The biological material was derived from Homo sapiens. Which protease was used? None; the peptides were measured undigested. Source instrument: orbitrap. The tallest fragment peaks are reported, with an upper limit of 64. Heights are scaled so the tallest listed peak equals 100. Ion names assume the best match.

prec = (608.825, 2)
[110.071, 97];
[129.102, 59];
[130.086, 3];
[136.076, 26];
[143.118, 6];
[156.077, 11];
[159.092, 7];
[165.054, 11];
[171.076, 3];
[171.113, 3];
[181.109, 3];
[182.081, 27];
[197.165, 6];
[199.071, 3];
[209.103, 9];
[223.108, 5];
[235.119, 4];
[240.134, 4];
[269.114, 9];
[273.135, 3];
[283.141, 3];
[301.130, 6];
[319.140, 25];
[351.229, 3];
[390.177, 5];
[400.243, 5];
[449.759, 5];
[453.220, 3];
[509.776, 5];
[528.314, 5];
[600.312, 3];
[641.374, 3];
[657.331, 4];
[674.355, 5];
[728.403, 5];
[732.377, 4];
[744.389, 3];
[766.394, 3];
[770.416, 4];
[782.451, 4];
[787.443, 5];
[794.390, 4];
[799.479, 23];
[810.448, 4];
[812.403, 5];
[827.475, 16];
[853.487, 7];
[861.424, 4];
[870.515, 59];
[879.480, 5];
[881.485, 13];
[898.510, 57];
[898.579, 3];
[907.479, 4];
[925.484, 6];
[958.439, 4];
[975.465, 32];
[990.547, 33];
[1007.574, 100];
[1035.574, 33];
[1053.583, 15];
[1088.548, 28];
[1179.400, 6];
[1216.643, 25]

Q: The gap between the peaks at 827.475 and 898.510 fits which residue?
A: A residue mass of 71.037, that of alanine (A), matches the observed gap of 71.035.

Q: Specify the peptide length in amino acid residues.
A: Its length is 10 residues.

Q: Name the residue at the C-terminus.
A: Tyrosine, Y.

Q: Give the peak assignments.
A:
182.08  y1
319.14  y2
390.18  y3
732.38  y6
861.42  y7
975.47  y8
1088.55  y9
641.37  b5
728.40  b6
827.48  b7
898.51  b8
449.76  b8++
1035.57  b9
301.13  y2-H2O
958.44  y8-NH3
810.45  b7-NH3
881.49  b8-NH3
509.78  b9-NH3++
799.48  a7
870.52  a8
1007.57  a9
600.31  precursor-NH3++
1216.64  precursor
143.12  int VA-CO
171.11  int VA
181.11  int AH-CO
209.10  int AH
110.07  H immonium
136.08  Y immonium

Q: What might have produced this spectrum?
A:
* KLNERSVAHY [0.99]

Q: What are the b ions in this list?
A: b5, b6, b7, b8 and b9.

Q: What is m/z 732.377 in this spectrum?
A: m/z 732.377: y6, the last 6 residues (RSVAHY), charge 1+.

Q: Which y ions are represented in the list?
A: y1, y2, y3, y6, y7, y8 and y9.

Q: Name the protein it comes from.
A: Sesquipedalian-2 (PHETA2, Q6ICB4), residues 2 to 11.